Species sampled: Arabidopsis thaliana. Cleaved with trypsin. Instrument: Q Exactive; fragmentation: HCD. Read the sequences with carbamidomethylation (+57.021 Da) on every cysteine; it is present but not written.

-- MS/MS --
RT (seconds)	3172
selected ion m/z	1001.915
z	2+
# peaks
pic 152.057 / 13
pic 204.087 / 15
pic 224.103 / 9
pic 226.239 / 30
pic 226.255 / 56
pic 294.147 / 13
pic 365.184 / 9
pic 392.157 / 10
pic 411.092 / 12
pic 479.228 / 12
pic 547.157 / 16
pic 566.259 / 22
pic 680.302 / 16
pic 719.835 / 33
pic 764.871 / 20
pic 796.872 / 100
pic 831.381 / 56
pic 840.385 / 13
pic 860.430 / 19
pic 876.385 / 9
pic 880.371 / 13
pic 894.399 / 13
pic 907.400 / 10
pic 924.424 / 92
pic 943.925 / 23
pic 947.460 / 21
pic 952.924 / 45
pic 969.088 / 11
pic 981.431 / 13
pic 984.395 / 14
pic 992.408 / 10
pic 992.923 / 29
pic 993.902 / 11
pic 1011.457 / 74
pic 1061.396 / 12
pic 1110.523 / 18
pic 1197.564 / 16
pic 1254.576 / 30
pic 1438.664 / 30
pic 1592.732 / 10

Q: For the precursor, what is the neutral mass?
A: A neutral mass of 2001.815 Da follows from (m/z − 1.00728) × 2.

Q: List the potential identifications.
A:
1. ENS(+79.97)PGPSGSVSPFNSNAM(+15.99)K 99%

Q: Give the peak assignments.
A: 294.147 y2+ +M(+15.99)K | 365.184 y3+ +A | 479.228 y4+ +N | 566.259 y5+ +S | 680.302 y6+ +N | 924.424 y8+ +PF | 1011.457 y9+ +S | 1110.523 y10+ +V | 1197.564 y11+ +S | 1254.576 y12+ +G | 1438.664 y14+ +PS | 719.835 y14++ | 1592.732 y16+ +PG | 796.872 y16++ | 880.371 y17++ +S(+79.97) | 411.092 b3+ +ENS(+79.97) | 860.430 y8-CH4SO+ | 907.400 y8-NH3+ | 947.460 y9-CH4SO+ | 764.871 y16-CH4SO++ | 831.381 y17-H3PO4++ | 547.157 b5-H2O+ | 894.399 b10-H3PO4+ | 981.431 b11-H3PO4+ | 1061.396 b11-H2O+ | 952.924 precursor-H3PO4++

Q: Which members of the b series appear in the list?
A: b3.

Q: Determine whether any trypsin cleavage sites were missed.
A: Count: 0.

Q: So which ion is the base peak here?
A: The peak at m/z 796.872 is assigned to y16++, which represents the last 16 residues (PGPSGSVSPFNSNAMK), charge 2+.

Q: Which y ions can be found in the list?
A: y2, y3, y4, y5, y6, y8, y9, y10, y11, y12, y14, y16 and y17.